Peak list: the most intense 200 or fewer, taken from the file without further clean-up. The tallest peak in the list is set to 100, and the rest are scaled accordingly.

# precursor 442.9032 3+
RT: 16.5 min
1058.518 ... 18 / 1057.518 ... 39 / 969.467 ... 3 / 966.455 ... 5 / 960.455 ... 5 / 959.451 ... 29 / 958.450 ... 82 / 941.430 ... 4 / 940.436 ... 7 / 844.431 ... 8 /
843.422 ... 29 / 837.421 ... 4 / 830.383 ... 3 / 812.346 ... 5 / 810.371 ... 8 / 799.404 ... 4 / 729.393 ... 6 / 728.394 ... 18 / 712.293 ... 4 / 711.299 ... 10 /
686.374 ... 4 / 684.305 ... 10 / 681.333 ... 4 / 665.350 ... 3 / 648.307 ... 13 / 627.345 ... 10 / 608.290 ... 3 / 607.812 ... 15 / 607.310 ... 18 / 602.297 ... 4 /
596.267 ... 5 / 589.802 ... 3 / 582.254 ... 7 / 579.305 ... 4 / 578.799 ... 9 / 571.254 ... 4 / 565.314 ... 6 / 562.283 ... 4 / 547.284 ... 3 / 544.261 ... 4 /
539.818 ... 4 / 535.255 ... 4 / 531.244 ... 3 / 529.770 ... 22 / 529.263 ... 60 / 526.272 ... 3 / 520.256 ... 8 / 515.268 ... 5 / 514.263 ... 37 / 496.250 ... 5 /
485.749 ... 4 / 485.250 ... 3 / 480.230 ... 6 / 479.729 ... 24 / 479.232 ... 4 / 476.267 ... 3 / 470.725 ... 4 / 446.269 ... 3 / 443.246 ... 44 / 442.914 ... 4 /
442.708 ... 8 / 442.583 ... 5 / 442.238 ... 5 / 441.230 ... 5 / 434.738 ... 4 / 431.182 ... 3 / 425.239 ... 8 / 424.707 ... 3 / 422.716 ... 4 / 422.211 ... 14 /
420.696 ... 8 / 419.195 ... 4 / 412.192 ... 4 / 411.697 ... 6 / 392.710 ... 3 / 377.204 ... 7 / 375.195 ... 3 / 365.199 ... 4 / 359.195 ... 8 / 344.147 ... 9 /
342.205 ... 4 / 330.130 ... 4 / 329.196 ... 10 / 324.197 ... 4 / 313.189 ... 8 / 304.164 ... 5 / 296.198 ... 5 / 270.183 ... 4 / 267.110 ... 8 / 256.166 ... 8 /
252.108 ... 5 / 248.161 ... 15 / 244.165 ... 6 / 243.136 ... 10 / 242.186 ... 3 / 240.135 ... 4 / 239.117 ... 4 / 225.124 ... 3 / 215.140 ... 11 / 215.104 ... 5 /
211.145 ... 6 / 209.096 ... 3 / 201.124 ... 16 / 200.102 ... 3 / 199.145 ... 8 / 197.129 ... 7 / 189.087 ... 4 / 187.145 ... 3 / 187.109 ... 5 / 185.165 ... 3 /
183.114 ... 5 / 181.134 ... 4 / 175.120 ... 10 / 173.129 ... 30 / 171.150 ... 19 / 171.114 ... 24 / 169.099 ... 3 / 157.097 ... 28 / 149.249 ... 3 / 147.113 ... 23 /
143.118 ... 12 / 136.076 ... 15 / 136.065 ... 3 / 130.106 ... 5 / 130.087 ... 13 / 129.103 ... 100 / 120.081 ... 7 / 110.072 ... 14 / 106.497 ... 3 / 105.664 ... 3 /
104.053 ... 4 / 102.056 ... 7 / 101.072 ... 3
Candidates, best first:
* IGVVDDTIHETK, 50%
* LGVVDDTIHETK, 50%
Leucine and isoleucine cannot be told apart here.
Precursor neutral mass: 1325.688 Da
Interpreted peaks (first sequence):
mz,ion
102.056,imm(E)
110.072,imm(H)
129.103,y1-H2O
130.087,y1-NH3
130.106,y1-H2O isotope
143.118,a2
147.113,y1
157.097,GV internal
171.114,b2
171.150,VV-CO internal
187.109,VD-CO internal
187.145,TI-CO internal
197.129,TI-H2O internal
199.145,VV internal
215.104,VD internal
215.140,TI internal
242.186,a3
248.161,y2
256.166,GVV internal
267.110,HE internal
270.183,b3
330.130,VDD internal
359.195,y3-H2O
377.204,y3
422.211,y7++
422.716,y7++ isotope
470.725,y8-H2O++
479.729,y8++
480.230,y8++ isotope
496.250,y4-H2O
514.263,y4
515.268,y4 isotope
520.256,y9-H2O++
529.263,y9++
578.799,y10++
579.305,y10++ isotope
607.310,y11++
607.812,y11++ isotope
627.345,y5
728.394,y6
729.393,y6 isotope
843.422,y7
844.431,y7 isotope
940.436,y8-H2O
958.450,y8
959.451,y8 isotope
960.455,y8 2nd isotope
1057.518,y9
1058.518,y9 isotope

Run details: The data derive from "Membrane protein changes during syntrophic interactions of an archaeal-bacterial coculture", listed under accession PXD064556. Species in the dataset: Nitratidesulfovibrio vulgaris str. Hildenborough and Methanococcus maripaludis S2. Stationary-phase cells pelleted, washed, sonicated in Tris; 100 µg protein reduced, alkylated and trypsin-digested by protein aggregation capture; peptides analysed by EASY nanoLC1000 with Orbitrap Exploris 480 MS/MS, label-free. Sample conditions: treatment: monoculture; material: whole cells; medium: CCMA medium, anaerobic, 37 °C; time: stationary phase. Enzymatic digestion was performed using trypsin. Spectra from Orbitrap Exploris 480, fragmentation method HCD.